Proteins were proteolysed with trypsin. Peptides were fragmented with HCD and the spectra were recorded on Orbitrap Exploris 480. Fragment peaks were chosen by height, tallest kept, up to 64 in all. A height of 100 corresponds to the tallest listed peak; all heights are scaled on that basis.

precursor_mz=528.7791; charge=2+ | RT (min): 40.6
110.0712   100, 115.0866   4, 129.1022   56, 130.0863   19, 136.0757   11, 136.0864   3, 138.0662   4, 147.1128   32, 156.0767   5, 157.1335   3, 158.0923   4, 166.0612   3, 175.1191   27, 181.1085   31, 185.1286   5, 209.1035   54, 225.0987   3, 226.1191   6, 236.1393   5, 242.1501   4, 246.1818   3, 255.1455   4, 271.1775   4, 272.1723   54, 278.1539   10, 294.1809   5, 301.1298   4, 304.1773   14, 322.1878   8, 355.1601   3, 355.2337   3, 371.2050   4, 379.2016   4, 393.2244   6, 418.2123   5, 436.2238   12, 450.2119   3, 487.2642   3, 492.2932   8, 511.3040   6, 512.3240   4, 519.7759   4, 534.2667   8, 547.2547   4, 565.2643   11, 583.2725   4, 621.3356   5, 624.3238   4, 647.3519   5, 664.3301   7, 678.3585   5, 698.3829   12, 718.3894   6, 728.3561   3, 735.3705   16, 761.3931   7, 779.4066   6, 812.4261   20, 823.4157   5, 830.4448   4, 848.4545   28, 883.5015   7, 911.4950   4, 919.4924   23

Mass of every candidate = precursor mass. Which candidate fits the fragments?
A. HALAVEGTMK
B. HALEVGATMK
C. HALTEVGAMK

Answer: A
Matches (b and y ions) = 16 for A, 10 for B and 8 for C.

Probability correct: 0.99
Fragment ions: Imm-H at 110.0712 | y1-18 at 129.1022 | b2 at 209.1035 | y1 at 147.1128 | a2 at 181.1085 | y8 at 848.4545 | y9 at 919.4924 | y1-17 at 130.0863 | y7 at 735.3705 | b3-18 at 304.1773 | y4 at 436.2238 | y5 at 565.2643 | y2 at 278.1539 | b5 at 492.2932 | b3 at 322.1878 | y6 at 664.3301 | b8-18 at 761.3931 | b4 at 393.2244 | b8 at 779.4066 | internal AL at 185.1286 | b6 at 621.3356 | y4-18 at 418.2123 | b7 at 678.3585 | precursor-18^2 at 519.7759 | y3 at 379.2016 | y8-18 at 830.4448 | y5-18 at 547.2547 | internal AL-28 at 157.1335 | internal ALAV at 355.2337